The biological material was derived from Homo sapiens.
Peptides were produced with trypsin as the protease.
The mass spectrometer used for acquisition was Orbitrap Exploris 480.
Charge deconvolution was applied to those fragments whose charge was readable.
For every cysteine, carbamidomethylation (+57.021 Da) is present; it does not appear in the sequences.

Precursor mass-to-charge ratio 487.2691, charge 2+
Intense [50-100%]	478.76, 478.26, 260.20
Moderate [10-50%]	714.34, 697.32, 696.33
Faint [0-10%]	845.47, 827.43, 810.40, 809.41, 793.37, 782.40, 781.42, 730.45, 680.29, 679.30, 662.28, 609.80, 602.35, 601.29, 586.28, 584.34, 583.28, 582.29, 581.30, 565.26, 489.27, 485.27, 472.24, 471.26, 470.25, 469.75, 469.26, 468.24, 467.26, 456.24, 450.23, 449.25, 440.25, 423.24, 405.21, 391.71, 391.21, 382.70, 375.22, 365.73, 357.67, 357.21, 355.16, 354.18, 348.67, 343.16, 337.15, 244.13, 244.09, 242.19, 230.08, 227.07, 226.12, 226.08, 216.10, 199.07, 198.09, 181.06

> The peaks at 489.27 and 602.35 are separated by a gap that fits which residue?
Difference 113.08, in line with leucine or isoleucine (L/I) (residue mass 113.08).

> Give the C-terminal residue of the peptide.
K (lysine).

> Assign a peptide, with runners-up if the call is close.
QDKLNDIK (99%)

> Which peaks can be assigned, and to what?
a(2)+ 216.10
b(2)-H2O+ 226.08
b(2)-NH3+ 227.07
internal ND 230.08
y(2)-H2O+ 242.19
b(2)+ 244.09
internal DK 244.13
y(2)+ 260.20
internal LND 343.16
b(6)-H2O++ 348.67
b(3)-H2O+ 354.18
b(3)-NH3+ 355.16
y(3)-H2O+ 357.21
b(6)++ 357.67
y(6)++ 365.73
y(3)+ 375.22
b(7)-H2O++ 405.21
y(7)++ 423.24
internal LNDI 456.24
b(4)-H2O+ 467.26
b(4)-NH3+ 468.24
y(4)-H2O+ 471.26
y(4)-NH3+ 472.24
precursor-H2O++ 478.26
precursor-NH3++ 478.76
b(4)+ 485.27
y(4)+ 489.27
b(5)-H2O+ 581.30
b(5)-NH3+ 582.29
y(5)-H2O+ 584.34
y(5)+ 602.35
b(6)-H2O+ 696.33
b(6)-NH3+ 697.32
b(6)+ 714.34
y(6)+ 730.45
b(7)-H2O+ 809.41
b(7)-NH3+ 810.40
b(7)+ 827.43
y(7)+ 845.47

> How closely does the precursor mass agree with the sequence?
Using the theoretical m/z of 487.2693, one obtains an error of -0.4 ppm.

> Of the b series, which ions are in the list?
b2, b4, b6 and b7.

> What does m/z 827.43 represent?
The peak at m/z 827.43 is the ion b(7)+, which here means the first 7 residues (QDKLNDI), charge 1+.